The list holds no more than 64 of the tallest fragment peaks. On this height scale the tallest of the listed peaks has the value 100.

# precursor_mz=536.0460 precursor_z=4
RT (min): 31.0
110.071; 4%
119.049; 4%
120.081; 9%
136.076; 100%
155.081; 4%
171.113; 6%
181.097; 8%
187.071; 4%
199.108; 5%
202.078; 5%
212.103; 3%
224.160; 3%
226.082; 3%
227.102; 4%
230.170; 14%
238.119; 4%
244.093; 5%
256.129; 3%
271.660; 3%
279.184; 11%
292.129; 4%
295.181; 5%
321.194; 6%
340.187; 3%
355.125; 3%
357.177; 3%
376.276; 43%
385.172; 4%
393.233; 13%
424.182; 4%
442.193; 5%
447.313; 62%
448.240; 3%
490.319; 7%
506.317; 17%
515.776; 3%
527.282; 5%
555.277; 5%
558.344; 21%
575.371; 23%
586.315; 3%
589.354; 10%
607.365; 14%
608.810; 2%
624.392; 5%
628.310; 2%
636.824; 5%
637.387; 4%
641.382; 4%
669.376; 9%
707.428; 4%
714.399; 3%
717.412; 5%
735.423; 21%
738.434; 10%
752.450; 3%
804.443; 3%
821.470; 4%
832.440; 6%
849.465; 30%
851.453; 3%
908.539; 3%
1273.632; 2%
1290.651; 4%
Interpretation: [+229.1629]-YLTQNPTGEGLYQAK[+229.1629]
Certainty: very strong
Alternative assignments: none
Formula: C91[13C]8H155N21[15N]2O29
Calculated monoisotopic mass: 2140.1570 Da
Precursor mass error: -1.0 ppm
Order not shown by the fragments: P6-E9
Fragment matches: 136.076 = immonium Y; 171.113 = int. GL; 181.097 = int. PT-H2O; 187.071 = int. GE; 199.108 = int. PT; 212.103 = int. NP; 224.160 = y2++; 226.082 = int. GEG-H2O; 230.170 = whole tag; 238.119 = int. PTG-H2O; 244.093 = int. GEG; 256.129 = int. PTG; 292.129 = int. YQ; 357.177 = int. GEGL; 376.276 = y1; 385.172 = int. PTGE; 393.233 = b1; 442.193 = int. PTGEG; 447.313 = y2; 506.317 = b2; 555.277 = int. PTGEGL; 558.344 = y3-NH3; 575.371 = y3; 589.354 = b3-H2O; 607.365 = b3; 707.428 = a4; 717.412 = b4-H2O; 735.423 = b4; 738.434 = y4; 821.470 = a5; 832.440 = b5-NH3; 849.465 = b5; 908.539 = y6; 1273.632 = b10-NH3; 1290.651 = b10

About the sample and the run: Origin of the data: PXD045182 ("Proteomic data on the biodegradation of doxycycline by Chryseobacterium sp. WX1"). The sample originates from Chryseobacterium sp. P567. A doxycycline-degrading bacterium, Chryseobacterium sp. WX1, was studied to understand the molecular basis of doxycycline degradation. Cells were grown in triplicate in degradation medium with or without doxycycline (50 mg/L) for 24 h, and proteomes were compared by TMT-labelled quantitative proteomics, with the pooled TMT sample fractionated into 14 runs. Conditions of this sample: strain: WX1; material: cells; time: 24 h; medium: doxycycline degradation medium. Protease: trypsin. Which instrument and fragmentation? Orbitrap Exploris 480 and HCD.